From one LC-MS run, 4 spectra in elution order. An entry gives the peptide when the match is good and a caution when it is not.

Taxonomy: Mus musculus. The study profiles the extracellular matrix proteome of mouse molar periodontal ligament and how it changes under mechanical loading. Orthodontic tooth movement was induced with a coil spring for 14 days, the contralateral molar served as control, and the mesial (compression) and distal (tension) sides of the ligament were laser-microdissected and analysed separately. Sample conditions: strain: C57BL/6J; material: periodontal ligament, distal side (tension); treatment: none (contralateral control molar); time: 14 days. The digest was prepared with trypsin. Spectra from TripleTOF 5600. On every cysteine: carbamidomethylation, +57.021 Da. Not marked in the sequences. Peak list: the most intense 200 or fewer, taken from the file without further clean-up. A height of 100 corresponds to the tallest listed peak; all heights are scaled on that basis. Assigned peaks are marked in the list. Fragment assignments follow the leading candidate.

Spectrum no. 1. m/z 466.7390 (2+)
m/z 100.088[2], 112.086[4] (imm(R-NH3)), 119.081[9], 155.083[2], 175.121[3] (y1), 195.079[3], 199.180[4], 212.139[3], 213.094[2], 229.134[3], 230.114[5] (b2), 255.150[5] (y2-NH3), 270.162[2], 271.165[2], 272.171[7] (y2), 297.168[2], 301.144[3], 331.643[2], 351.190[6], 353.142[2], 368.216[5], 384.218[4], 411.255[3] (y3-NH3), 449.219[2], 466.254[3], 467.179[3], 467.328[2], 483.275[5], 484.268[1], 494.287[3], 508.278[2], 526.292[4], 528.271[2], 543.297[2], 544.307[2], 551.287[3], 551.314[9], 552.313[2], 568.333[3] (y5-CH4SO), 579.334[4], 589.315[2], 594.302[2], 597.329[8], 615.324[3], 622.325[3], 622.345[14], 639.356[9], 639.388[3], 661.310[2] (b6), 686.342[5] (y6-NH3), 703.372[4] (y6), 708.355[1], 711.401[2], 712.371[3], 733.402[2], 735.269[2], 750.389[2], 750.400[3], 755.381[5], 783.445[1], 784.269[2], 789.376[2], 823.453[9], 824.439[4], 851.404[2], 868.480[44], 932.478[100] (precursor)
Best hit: TQAGM(+15.99)RPR (0.30)

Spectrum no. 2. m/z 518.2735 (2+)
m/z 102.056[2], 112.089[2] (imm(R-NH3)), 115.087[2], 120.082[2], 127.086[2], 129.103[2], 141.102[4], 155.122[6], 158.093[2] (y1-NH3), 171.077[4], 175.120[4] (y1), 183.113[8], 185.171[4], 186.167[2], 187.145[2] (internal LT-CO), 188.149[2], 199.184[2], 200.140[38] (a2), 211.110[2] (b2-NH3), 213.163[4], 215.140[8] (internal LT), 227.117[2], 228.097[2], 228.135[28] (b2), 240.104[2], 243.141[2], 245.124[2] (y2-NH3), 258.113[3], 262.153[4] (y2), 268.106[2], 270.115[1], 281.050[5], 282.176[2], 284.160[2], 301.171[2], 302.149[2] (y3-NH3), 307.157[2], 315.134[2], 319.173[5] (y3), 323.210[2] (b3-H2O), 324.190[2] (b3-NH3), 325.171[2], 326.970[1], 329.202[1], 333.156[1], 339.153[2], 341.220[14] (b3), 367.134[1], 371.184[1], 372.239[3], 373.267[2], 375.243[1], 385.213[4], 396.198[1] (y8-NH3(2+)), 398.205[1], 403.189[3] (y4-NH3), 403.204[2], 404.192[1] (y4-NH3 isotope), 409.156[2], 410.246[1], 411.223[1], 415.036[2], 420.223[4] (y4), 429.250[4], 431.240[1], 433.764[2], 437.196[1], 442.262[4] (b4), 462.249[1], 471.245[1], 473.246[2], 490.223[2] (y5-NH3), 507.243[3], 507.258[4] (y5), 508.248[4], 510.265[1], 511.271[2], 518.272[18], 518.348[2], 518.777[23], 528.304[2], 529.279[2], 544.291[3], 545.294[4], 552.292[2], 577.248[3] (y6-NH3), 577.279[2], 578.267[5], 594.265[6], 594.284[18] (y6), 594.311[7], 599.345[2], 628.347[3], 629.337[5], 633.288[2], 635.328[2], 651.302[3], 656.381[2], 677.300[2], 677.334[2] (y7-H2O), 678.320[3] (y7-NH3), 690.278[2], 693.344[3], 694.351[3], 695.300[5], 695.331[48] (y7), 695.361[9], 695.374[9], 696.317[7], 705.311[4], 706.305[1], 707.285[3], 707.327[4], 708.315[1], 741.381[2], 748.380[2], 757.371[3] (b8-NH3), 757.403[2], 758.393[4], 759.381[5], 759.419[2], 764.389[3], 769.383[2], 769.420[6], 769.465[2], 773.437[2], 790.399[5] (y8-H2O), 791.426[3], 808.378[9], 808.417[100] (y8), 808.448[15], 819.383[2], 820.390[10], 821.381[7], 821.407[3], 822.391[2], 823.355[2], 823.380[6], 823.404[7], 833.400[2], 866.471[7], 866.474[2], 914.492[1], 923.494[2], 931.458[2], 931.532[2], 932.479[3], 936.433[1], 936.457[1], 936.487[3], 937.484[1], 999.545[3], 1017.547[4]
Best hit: NILTSSTGSR (0.99)
Modifications: none
Precursor error: -3.1 ppm
Backbone bonds with an ion: 8 of 9
Protein match: Collagen alpha-3(VI) chain (Col6a3, E9PWQ3)
Taxon: Mus musculus

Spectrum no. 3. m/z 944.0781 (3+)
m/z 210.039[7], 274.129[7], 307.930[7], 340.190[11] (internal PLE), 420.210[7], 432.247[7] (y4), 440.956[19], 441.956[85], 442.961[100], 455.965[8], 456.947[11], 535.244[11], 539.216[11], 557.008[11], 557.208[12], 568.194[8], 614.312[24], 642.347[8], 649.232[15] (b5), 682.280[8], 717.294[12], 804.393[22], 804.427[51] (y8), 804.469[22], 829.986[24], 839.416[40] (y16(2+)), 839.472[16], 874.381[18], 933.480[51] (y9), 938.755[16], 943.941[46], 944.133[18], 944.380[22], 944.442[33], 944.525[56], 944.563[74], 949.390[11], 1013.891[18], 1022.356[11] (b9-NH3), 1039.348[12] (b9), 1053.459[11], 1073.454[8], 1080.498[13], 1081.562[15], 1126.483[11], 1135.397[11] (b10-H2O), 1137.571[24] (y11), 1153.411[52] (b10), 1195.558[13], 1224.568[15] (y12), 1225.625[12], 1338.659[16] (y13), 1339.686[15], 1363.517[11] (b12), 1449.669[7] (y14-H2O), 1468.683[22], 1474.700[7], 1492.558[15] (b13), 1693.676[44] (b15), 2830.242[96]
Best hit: NM(+15.99)NCIEM(+15.99)GGNPLENSGFEPGAFDGLK (0.90)
Modifications: oxidation on M2 and oxidation on M7
Precursor error: +2.8 ppm
Backbone bonds with an ion: 10 of 25
Protein match: Biglycan (Bgn, P28653)
Taxon: Mus musculus

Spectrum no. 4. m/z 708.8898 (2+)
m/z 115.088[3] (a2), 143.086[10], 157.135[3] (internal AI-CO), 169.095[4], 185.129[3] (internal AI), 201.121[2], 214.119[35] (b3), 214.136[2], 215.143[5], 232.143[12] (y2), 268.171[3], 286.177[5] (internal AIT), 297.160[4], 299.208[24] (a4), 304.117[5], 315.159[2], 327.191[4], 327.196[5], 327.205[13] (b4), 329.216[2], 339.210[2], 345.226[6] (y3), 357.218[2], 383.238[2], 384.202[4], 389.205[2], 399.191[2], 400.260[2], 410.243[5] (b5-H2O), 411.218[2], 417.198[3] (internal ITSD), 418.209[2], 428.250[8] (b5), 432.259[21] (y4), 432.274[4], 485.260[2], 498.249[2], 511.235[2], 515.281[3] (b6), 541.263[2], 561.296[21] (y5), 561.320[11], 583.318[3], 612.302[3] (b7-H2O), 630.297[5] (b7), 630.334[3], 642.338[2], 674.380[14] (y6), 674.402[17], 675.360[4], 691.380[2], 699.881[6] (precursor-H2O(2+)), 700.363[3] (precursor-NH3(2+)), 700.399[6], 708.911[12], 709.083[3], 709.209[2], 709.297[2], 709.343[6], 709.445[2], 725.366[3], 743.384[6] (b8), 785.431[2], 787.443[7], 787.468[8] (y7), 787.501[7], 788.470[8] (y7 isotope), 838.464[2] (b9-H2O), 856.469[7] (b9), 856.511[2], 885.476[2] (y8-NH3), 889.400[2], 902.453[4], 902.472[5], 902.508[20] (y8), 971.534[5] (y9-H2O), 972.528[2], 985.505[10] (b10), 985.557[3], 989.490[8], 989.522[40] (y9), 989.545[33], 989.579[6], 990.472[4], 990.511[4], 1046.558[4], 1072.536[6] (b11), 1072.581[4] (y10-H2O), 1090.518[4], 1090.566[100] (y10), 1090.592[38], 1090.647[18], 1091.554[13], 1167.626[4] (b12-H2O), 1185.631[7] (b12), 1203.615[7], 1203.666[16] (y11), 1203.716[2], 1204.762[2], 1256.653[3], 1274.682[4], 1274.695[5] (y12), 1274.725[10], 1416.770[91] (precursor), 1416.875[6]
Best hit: AAAITSDLLESLGR (0.99)
Modifications: none
Precursor error: +2.1 ppm
Backbone bonds with an ion: 11 of 13
Protein match: Periostin (Postn, Q62009)
Taxon: Mus musculus